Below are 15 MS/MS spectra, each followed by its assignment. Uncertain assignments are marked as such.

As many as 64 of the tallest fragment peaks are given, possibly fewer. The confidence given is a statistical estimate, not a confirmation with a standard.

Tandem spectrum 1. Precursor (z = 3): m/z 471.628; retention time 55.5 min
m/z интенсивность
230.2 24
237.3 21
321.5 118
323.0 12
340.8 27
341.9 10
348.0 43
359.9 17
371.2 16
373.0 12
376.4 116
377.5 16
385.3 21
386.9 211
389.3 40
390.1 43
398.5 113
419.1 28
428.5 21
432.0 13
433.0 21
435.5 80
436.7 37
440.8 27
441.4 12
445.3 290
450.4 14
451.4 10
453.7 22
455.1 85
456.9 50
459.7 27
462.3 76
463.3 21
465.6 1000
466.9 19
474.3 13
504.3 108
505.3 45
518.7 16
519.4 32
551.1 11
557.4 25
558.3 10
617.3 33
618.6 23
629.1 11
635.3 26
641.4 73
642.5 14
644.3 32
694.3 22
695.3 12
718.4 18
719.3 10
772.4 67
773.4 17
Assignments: 376.4 -> y1, 504.3 -> y2, 617.3 -> y3, 428.5 -> y5++, 557.4 -> b3, 694.3 -> b4, 398.5 -> b5++, 455.1 -> b6++, 465.6 -> prec-H2O+++, 377.5 -> y1 M+1, 505.3 -> y2 M+1, 558.3 -> b3 M+1, 695.3 -> b4 M+1
ID: (+229.16)-DVIHTIQK(+229.16) isolated at M+1
How sure: weak, 60%
Next best: anything else (weak, 40%)

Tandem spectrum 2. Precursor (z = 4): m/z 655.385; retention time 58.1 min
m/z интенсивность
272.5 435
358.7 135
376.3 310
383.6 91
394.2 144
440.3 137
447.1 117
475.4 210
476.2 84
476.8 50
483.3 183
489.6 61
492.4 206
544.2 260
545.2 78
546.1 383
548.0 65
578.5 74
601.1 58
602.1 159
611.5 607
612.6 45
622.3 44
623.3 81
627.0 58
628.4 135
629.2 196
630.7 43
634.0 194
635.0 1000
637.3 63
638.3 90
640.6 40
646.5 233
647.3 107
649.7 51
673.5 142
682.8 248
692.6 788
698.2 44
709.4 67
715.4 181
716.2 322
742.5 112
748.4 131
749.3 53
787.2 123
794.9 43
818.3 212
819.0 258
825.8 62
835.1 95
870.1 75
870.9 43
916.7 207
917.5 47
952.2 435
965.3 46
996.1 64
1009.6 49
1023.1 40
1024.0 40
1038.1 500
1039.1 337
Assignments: 376.3 -> y1, 447.1 -> y2, 544.2 -> y3, 272.5 -> y3++, 716.2 -> y5, 358.7 -> y5++, 787.2 -> y6, 394.2 -> y6++, 492.4 -> y8++, 634.0 -> y11++, 682.8 -> y12++, 835.1 -> y15++, 629.2 -> b4, 383.6 -> b5++, 440.3 -> b6++, 628.4 -> b10++, 819.0 -> b14++, 546.1 -> b14+++, 916.7 -> b16++, 611.5 -> b16+++, 952.2 -> b17++, 635.0 -> b17+++, 1009.6 -> b18++, 1038.1 -> b19++, 692.6 -> b19+++, 698.2 -> y5-H2O, 965.3 -> y8-H2O, 748.4 -> b5-H2O or b21+++, 545.2 -> y3 M+1
ID: (+229.16)-TGLQHLAPAHPLGLPVAN(+0.98)GPAK(+229.16)
How sure: strong, 95%
Formula: C114[13C]8H198N30[15N]2O31

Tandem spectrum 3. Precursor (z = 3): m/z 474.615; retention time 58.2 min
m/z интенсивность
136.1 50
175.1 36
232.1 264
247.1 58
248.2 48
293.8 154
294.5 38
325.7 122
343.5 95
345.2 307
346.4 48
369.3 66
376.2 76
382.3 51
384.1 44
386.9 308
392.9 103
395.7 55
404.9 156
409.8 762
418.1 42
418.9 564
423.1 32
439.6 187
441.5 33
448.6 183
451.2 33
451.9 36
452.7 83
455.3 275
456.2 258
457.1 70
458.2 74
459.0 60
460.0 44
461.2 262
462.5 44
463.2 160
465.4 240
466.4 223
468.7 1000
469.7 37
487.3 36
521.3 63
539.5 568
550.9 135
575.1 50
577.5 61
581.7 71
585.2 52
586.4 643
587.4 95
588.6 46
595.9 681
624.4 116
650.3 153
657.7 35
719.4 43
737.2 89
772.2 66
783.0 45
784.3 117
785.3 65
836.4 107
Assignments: 175.1 -> y1, 232.1 -> y2, 345.2 -> y3, 586.4 -> y5, 293.8 -> y5++, 343.5 -> y6++, 386.9 -> y7++, 451.2 -> y8++, 521.3 -> b2, 650.3 -> b3, 325.7 -> b3++, 836.4 -> b5, 418.9 -> b5++, 539.5 -> b7++, 595.9 -> b8++, 624.4 -> b9++, 455.3 -> y4-H2O, 719.4 -> b4-H2O, 409.8 -> b5-H2O++, 468.7 -> prec-H2O+++, 136.1 -> imm(Y), 587.4 -> y5 M+1
ID: K(+229.16)YESVLQLGR
How sure: strong, 85%
Next best: anything else (very weak, 15%)
Formula: C61[13C]4H109N16[15N]O18

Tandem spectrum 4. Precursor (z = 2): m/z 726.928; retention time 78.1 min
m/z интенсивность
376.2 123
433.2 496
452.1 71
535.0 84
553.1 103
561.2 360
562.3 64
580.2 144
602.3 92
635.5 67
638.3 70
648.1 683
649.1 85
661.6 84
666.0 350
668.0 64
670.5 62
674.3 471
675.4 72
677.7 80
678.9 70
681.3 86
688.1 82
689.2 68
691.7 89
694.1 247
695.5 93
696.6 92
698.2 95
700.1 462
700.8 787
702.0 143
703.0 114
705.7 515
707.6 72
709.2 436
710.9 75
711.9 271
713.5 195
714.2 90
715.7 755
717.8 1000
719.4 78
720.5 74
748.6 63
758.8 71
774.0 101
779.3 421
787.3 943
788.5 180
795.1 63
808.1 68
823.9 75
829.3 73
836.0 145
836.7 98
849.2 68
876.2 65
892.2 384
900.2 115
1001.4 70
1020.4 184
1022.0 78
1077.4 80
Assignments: 376.2 -> y1, 433.2 -> y2, 561.2 -> y3, 674.3 -> y4, 787.3 -> y5, 1001.4 -> y7, 452.1 -> b2, 553.1 -> b3, 666.0 -> b4, 779.3 -> b5, 892.2 -> b6, 1020.4 -> b7, 1077.4 -> b8, 535.0 -> b3-H2O, 648.1 -> b4-H2O, 638.3 -> a4, 717.8 -> prec-H2O++, 562.3 -> y3 M+1, 649.1 -> b4-H2O M+1, 675.4 -> y4 M+1
ID: (+229.16)-C(+47.98)ATILLQGK(+229.16)
How sure: strong, 90%
Formula: C57[13C]8H115N13[15N]2O19S

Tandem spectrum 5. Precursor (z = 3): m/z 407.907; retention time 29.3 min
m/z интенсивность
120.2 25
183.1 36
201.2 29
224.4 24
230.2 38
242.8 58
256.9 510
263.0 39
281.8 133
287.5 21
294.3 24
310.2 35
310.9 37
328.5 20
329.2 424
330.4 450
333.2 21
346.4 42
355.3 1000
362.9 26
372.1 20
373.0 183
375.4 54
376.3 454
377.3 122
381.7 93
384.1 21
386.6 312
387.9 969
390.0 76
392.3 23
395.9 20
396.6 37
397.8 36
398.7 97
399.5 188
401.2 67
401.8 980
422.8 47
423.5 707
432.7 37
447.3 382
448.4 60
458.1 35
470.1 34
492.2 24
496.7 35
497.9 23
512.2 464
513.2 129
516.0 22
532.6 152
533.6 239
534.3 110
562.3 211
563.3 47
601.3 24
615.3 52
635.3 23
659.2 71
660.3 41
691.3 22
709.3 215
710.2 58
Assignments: 376.3 -> y1, 447.3 -> y2, 330.4 -> y4++, 562.3 -> b3, 281.8 -> b3++, 423.5 -> b6++, 387.9 -> y5++ or b5++, 401.8 -> prec-H2O+++, 377.3 -> y1 M+1, 448.4 -> y2 M+1, 563.3 -> b3 M+1
ID: (+229.16)-GC(+57.02)DVLAK(+229.16) isolated at M+1
How sure: weak, 40%
Next best: (+229.16)-GSGVEWK(+229.16) isolated at M+1 (very weak, 10%); anything else (weak, 50%)
More than one sequence is compatible with the scan.

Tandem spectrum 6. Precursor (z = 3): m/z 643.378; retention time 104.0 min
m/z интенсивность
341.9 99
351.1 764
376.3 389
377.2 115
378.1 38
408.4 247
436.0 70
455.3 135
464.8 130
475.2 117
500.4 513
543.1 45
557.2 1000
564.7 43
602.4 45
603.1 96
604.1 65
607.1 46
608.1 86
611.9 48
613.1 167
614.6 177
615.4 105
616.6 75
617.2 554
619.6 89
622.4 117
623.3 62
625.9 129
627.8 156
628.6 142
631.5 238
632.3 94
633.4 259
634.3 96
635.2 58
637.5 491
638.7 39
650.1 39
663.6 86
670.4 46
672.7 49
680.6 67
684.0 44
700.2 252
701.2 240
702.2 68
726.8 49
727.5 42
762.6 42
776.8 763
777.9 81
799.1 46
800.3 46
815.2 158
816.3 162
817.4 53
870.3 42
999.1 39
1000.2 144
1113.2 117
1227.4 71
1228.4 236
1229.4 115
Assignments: 376.3 -> y1, 475.2 -> y2, 603.1 -> y3, 700.2 -> y4, 351.1 -> y4++, 815.2 -> y5, 408.4 -> y5++, 464.8 -> y6++, 564.7 -> y8++, 557.2 -> b3, 670.4 -> b4, 870.3 -> b6, 500.4 -> b7++, 1227.4 -> b9, 614.6 -> b9++, 726.8 -> b11++, 776.8 -> b12++, 377.2 -> y1 M+1
ID: (+229.16)-VVEIEAEIDPQVK(+229.16) isolated at M+1
How sure: very strong, 99%
Formula: C81[13C]8H149N17[15N]2O27

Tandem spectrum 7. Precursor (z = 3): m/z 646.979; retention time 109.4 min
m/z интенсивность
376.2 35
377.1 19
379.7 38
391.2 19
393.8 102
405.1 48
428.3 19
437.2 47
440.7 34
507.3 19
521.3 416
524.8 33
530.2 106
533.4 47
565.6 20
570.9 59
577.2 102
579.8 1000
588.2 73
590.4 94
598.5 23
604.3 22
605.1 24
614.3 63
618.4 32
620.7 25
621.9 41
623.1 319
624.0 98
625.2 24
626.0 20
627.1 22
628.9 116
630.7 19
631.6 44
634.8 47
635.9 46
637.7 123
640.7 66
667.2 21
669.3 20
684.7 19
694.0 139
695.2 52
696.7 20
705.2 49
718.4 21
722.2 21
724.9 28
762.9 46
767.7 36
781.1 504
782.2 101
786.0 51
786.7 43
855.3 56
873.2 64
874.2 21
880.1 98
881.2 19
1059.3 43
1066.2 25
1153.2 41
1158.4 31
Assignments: 405.1 -> y3, 623.1 -> y4, 694.0 -> y5, 781.1 -> y6, 880.1 -> y7, 440.7 -> y7++, 1066.2 -> y8, 1153.2 -> y9, 577.2 -> y9++, 590.4 -> b3, 393.8 -> b5++, 873.2 -> b6, 1059.3 -> b7, 530.2 -> b7++, 1158.4 -> b8, 579.8 -> b8++, 767.7 -> b11++, 605.1 -> y4-H2O, 855.3 -> b6-H2O, 521.3 -> b7-H2O++, 624.0 -> y4 M+1, 695.2 -> y5 M+1, 782.2 -> y6 M+1, 874.2 -> b6 M+1, 881.2 -> y7 M+1
ID: (+229.16)-SLC(+57.02)PVSWVSAW(+31.99)DDR
How sure: strong, 90%
Formula: C82[13C]4H128N21[15N]O27S

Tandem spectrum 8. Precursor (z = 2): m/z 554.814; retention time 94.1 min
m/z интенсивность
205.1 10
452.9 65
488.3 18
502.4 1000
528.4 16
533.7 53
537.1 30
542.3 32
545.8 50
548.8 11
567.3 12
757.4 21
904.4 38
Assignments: 205.1 -> y2, 567.3 -> y5, 542.3 -> b3, 757.4 -> b5, 904.4 -> b6, 545.8 -> prec-H2O++
ID: (+229.16)-NVVSQFVS
How sure: strong, 85%
Next best: anything else (very weak, 15%)
Formula: C47[13C]4H82N11[15N]O15
Cleavage: one end was not made by the enzyme

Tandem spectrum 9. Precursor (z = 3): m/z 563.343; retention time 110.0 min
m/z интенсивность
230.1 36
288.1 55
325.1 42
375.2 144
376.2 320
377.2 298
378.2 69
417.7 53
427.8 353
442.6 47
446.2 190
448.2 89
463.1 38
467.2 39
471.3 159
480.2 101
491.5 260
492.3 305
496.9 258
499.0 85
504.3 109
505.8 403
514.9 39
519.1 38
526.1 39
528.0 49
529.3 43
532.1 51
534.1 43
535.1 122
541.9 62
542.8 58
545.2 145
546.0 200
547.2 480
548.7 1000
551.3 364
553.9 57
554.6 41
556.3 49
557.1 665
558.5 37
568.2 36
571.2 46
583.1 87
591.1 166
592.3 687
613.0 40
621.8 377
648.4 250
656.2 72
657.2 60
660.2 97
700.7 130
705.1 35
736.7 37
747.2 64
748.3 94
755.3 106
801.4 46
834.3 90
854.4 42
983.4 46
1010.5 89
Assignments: 288.1 -> y2, 375.2 -> y3, 446.2 -> y4, 547.2 -> y5, 660.2 -> y6, 747.2 -> y7, 834.3 -> y8, 417.7 -> y8++, 467.2 -> y9++, 755.3 -> b5, 854.4 -> b6, 427.8 -> b6++, 471.3 -> b7++, 621.8 -> b10++, 700.7 -> b12++, 529.3 -> y5-H2O, 1010.5 -> b8-H2O, 505.8 -> b8-H2O++, 648.4 -> b11-H2O++, 748.3 -> b13-H2O++
ID: (+229.16)-LIGQ(+0.98)IVSSITASLR
How sure: strong, 90%
Formula: C72[13C]4H135N18[15N]O23

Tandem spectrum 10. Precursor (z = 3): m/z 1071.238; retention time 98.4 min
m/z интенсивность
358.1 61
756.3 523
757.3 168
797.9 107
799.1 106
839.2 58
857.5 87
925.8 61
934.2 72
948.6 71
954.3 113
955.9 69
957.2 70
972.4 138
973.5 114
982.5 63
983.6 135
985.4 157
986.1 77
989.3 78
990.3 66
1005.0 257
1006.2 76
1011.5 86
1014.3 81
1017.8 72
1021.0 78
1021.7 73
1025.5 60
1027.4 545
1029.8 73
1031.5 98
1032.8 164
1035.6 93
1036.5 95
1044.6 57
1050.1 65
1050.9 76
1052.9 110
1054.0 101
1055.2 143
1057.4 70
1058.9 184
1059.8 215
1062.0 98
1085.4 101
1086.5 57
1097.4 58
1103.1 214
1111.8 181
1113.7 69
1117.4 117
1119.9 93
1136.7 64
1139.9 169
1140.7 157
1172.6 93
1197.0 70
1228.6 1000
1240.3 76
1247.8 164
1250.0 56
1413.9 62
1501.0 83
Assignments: 756.3 -> y5, 857.5 -> y6, 972.4 -> y7, 1085.4 -> y8, 358.1 -> b1, 1057.4 -> b7, 1014.3 -> b17++, 1119.9 -> b19++, 1228.6 -> b21++, 954.3 -> y7-H2O, 948.6 -> b16-H2O++, 1005.0 -> b17-H2O++, 757.3 -> y5 M+1, 1086.5 -> y8 M+1
ID: (+229.16)-QPMDLENPVSSVASQTLVLDTPPDAK(+229.16) isolated at M+1
How sure: weak, 60%
Next best: anything else (weak, 40%)

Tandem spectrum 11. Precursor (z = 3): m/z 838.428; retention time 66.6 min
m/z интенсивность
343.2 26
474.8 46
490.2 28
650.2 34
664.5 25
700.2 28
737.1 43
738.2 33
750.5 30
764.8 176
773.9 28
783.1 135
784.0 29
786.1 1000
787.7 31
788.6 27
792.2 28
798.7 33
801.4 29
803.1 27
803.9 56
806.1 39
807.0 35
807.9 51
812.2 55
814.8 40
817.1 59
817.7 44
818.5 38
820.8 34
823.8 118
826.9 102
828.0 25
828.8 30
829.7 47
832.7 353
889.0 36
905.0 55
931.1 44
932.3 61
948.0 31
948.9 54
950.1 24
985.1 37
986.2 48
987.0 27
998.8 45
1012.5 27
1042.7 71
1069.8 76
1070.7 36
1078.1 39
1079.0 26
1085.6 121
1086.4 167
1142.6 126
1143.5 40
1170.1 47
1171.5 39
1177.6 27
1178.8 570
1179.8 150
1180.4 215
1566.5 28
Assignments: 490.2 -> y2, 783.1 -> y12++, 1085.6 -> y18++, 343.2 -> b1, 1142.6 -> b9, 664.5 -> b11++, 700.2 -> b12++, 764.8 -> b13++, 814.8 -> b14++, 1143.5 -> b9 M+1
ID: (+229.16)-LSSGMSRPPANAETFSC(+57.02)NK(+229.16) isolated at M+1
How sure: moderate, 75%
Next best: (+229.16)-LSSGMSRPPAN(+0.98)AETFSC(+57.02)NK(+229.16) (very weak, 20%)
A deamidated peptide is hard to tell from a heavier isotope of the unmodified one.

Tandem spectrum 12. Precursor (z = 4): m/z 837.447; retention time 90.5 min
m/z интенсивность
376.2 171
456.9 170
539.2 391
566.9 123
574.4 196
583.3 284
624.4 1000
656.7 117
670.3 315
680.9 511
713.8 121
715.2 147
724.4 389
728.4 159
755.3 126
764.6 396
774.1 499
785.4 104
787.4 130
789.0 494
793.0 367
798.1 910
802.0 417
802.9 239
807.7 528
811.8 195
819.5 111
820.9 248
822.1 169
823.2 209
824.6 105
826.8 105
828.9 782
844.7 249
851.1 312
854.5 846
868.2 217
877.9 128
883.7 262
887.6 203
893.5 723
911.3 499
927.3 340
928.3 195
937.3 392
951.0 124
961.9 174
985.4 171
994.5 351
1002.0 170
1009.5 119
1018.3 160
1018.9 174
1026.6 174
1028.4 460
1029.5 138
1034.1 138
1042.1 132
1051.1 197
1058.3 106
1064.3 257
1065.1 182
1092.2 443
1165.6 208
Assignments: 376.2 -> y1, 539.2 -> y2, 820.9 -> y11++, 456.9 -> b4++, 566.9 -> b6++, 624.4 -> b7++, 680.9 -> b8++, 724.4 -> b9++, 798.1 -> b10++, 854.5 -> b11++, 911.3 -> b12++, 961.9 -> b13++, 1018.9 -> b14++, 1092.2 -> b15++, 774.1 -> b16+++, 851.1 -> b18+++, 1009.5 -> y6-H2O or b14-H2O++
ID: (+229.16)-K(+229.16)PVEGYDISFLITNFHTEQ(-17.03)M(+15.99)YK(+229.16)
How sure: weak, 50%
Next best: (+229.16)-K(+229.16)PVEGYDISFLITNFH(+15.99)TEQ(-17.03)MYK(+229.16) (very weak, 15%); anything else (very weak, 35%)
The fragments leave the site open.

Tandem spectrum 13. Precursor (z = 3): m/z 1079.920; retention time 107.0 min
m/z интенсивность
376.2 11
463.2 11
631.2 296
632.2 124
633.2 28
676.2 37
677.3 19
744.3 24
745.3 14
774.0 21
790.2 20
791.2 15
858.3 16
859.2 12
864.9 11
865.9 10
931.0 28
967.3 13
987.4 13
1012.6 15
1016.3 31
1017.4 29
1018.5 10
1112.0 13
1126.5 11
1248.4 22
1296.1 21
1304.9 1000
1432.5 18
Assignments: 631.2 -> y4, 744.3 -> y5, 987.4 -> y7, 676.2 -> b4, 790.2 -> b5, 1016.3 -> b7, 774.0 -> b12++, 931.0 -> b15++, 632.2 -> y4 M+1, 677.3 -> b4 M+1, 745.3 -> y5 M+1
ID: (+229.16)-SFLVNPEPGYNVSLLYDLENLPASK(+229.16)
How sure: strong, 90%
Formula: C144[13C]8H235N31[15N]2O44
Cleavage: one end was not made by the enzyme

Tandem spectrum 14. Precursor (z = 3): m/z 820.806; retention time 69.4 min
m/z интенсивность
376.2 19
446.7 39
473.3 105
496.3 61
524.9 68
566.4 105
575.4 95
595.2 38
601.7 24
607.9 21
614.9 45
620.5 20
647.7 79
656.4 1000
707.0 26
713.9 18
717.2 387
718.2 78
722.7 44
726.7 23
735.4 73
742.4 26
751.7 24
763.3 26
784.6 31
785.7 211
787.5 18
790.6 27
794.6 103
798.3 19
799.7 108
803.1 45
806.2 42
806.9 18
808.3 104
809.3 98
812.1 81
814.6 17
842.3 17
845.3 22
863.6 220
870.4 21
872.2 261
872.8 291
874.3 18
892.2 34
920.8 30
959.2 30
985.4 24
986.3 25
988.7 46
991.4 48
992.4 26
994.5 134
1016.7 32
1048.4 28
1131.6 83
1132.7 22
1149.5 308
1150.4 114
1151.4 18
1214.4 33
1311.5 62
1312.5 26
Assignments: 376.2 -> y1, 473.3 -> y2, 717.2 -> y4, 845.3 -> y5, 607.9 -> y9++, 1311.5 -> y10, 656.4 -> y10++, 763.3 -> b4, 892.2 -> b5, 446.7 -> b5++, 991.4 -> b6, 496.3 -> b6++, 1048.4 -> b7, 1149.5 -> b8, 575.4 -> b8++, 722.7 -> b11++, 808.3 -> b13++, 872.8 -> b14++, 920.8 -> b15++, 994.5 -> b16++, 1131.6 -> b8-H2O, 863.6 -> b14-H2O++, 985.4 -> b16-H2O++, 799.7 -> b13-NH3++ or b13-H2O++, 718.2 -> y4 M+1, 992.4 -> b6 M+1, 1132.7 -> b8-H2O M+1, 1150.4 -> b8 M+1, 1312.5 -> y10 M+1
ID: (+229.16)-LH(+57.02)IIEVGTPPTGNQPFPK(+229.16)
How sure: moderate, 70%
Next best: anything else (very weak, 30%)

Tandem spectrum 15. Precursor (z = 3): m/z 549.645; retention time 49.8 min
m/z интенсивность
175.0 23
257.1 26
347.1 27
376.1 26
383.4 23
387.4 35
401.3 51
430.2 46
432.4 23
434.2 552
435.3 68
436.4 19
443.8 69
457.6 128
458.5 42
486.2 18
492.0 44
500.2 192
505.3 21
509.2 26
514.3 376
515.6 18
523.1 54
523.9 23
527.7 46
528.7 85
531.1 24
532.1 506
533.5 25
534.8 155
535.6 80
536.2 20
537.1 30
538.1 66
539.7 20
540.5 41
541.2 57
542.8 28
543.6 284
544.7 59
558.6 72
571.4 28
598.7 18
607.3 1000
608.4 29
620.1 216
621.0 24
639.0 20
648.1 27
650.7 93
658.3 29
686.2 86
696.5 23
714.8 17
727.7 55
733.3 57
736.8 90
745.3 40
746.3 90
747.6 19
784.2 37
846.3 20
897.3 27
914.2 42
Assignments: 175.0 -> y1, 347.1 -> y3, 434.2 -> y4, 620.1 -> y6, 733.3 -> y7, 457.6 -> b5++, 514.3 -> b6++, 607.3 -> b8++, 650.7 -> b9++, 686.2 -> b10++, 736.8 -> b11++, 532.1 -> y5-NH3, 543.6 -> prec-H2O+++, 435.3 -> y4 M+1, 621.0 -> y6 M+1
ID: (+229.16)-RWTQLLAN(+0.98)SATR
How sure: very strong, 99%
Formula: C69[13C]4H120N21[15N]O21

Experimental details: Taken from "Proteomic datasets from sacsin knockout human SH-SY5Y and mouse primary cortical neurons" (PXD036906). The biological source of the sample is Mus musculus. Lysates acetone precipitated, reduced, alkylated, trypsin digested, TMT labelled and mixed, high pH reversed-phase fractionated into 24 concatenated fractions; nanoLC C18 on Orbitrap Fusion Lumos in SPS-MS3 mode. Enzyme used for proteolysis: trypsin. Peptides were fragmented with CID. Low-resolution MS/MS; allow 0.5 m/z on fragment masses.